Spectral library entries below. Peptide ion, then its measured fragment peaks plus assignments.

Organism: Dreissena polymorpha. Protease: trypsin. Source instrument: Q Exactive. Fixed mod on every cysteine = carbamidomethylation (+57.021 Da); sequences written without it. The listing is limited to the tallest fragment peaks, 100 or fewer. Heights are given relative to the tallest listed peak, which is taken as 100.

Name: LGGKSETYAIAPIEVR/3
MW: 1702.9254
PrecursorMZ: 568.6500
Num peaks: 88
120.081 9
129.102 23
130.087 3
136.076 36 imm(Y)
141.102 3 int AP-28
143.118 10 a2
147.113 7
155.118 2
157.134 8 int AI-28
158.092 2 y1-17
158.101 2
169.097 2 int AP
169.134 2
171.113 3 b2
173.092 3
173.128 11
175.119 22 y1
183.113 4
183.149 12 int PI-28
185.129 4 int AI
186.125 2 int GK
187.108 2
187.144 3
195.076 2
200.140 7 a3
201.088 2
201.123 23 int EV-28
203.121 15
211.144 9 int PI
215.139 2
217.083 2 int SE
221.129 2
228.135 3 b3
229.118 6 int EV
237.123 2
246.127 6
258.145 4
266.150 2
272.170 2
274.121 2
274.187 33 y2
307.187 29 y5^2
308.162 3
311.179 6
322.189 7
325.187 3
333.193 3
340.187 10 int PIE
342.705 3 y6^2
355.176 2
368.192 2
369.226 7
375.235 2
382.211 3
403.229 9 y3
404.715 6
405.216 7
454.230 3 b9^2
454.516 2
476.282 3
516.313 12 y4
519.256 2
530.552 3
596.345 6 y5-17
613.367 100 y5
645.831 2
650.650 3
651.315 3
655.332 6
673.352 10 b7
684.406 37 y6
702.348 2
744.390 2
745.433 2
779.376 4
794.369 6
795.441 3
797.491 19 y7
818.410 3 b8-18
836.414 14 b8
861.454 3
868.525 7 y8
868.945 3
869.487 2
889.439 8 b9-18
905.441 7
907.452 42 b9
965.444 2
Conf.: 99%

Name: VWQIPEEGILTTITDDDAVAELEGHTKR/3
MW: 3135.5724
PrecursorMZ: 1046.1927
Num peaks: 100
227.103 13 int PE
242.149 22 int QI
249.159 4
258.161 22 a2
286.155 75 b2
298.118 6
300.156 5 int EGI
303.213 4 y2
315.145 21 int WQ
356.144 15 int PEE
372.225 5
404.261 6 y3
413.167 16 int PEEG
414.214 100 b3
420.106 6
428.226 5 int WQI
498.256 18
515.320 11
526.251 20 int PEEGI
527.292 10 b4
541.321 4 y4
584.280 5
596.315 6
598.341 18 y5
611.342 10
639.337 15 int PEEGIL
683.345 5
685.361 4
722.370 8
727.389 11 y6
728.376 4
740.385 7
741.359 4
800.394 4
805.403 6
823.423 11
840.469 13 y7
841.459 7
869.980 4
871.437 6
872.523 4
885.436 5 y16^2
936.485 9
954.500 4
955.461 12
969.503 11 y8
977.476 4 y18-18^2
986.488 9 y18^2
987.477 4
1023.550 5
1033.471 4
1034.496 4
1040.548 25 y9
1043.021 11 y19^2
1043.536 14
1056.562 4
1061.076 5
1061.601 7
1128.078 6 y21^2
1139.619 10 y10
1140.608 4
1148.519 4
1157.547 5
1170.588 4
1192.604 8 y22^2
1210.651 21 y11
1242.150 4
1248.593 4
1257.616 4
1261.591 4
1286.604 5
1287.615 6
1288.140 6
1296.632 12 y24-18^2
1297.153 11
1302.722 6
1305.647 58 y24^2
1309.621 4
1325.681 12 y12
1326.686 12 y12 13C
1348.669 4
1349.696 4 b12-18
1362.185 5 y25^2
1400.650 5
1401.624 10
1410.875 7
1417.705 4 b26^2
1440.707 19 y13
1500.678 4
1501.699 5
1555.738 12 y14
1578.876 4
1656.782 34 y15
1738.941 10
1769.873 14 y16
1770.855 13
1870.928 18 y17
1871.904 14
1971.974 17 y18
2085.055 12 y19
Conf.: 90%

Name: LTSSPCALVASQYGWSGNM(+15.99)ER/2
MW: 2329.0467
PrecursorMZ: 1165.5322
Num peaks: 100
168.065 3
175.119 19 y1
186.076 4
187.144 9 a2
197.128 4 b2-18
204.087 13
215.139 19 b2
230.095 9
238.118 8
258.089 29
266.150 3
275.117 8
281.125 4
284.161 8 b3-18
288.201 7
329.127 60 int PCA
343.204 3
345.161 4 int CAL
346.154 8
353.179 4
371.189 10 b4-18
414.217 15
416.158 9 int SPCA
442.211 49 int PCAL
460.225 3
468.156 9
485.179 7
501.246 3
513.282 9
529.243 11
541.279 25 int PCALV
558.264 8 y5-64
580.253 10
581.242 8
598.270 13
612.322 13
616.274 7
622.261 14 y5
628.308 8
645.297 18 y6-64
646.289 8 b6
654.333 4
655.327 3
680.313 4
681.303 15
697.335 4
699.315 17 b7-18
709.291 32 y6
711.340 4
715.349 8
717.327 9 b7
768.371 4
786.371 3
794.386 4
812.396 9 b8-18
816.393 3
825.427 3
830.400 8 b8
831.381 8
888.400 32 y8-64
895.360 16
911.458 4 b9-18
929.466 4 b9
943.466 3
952.394 42 y8
971.434 7 y17^2
990.466 3
1000.525 3
1051.457 28 y9-64
1079.516 7
1080.520 11
1115.454 34 y9
1162.498 3
1179.510 20 y10-64
1216.574 4
1217.588 12
1226.496 7 y10-17
1243.510 21 y10
1266.550 56 y11-64
1320.566 9
1330.547 58 y11
1337.587 94 y12-64
1383.572 4 y12-18
1384.582 7
1401.585 100 y12
1404.639 8
1419.644 4
1436.657 56 y13-64
1438.638 12
1500.655 54 y13
1549.737 27 y14-64
1613.736 26 y14
1615.724 11
1620.772 14 y15-64
1684.767 12 y15
1781.808 4
1844.803 4 y16
1877.877 19
1878.834 16
1941.881 14
Conf.: 99%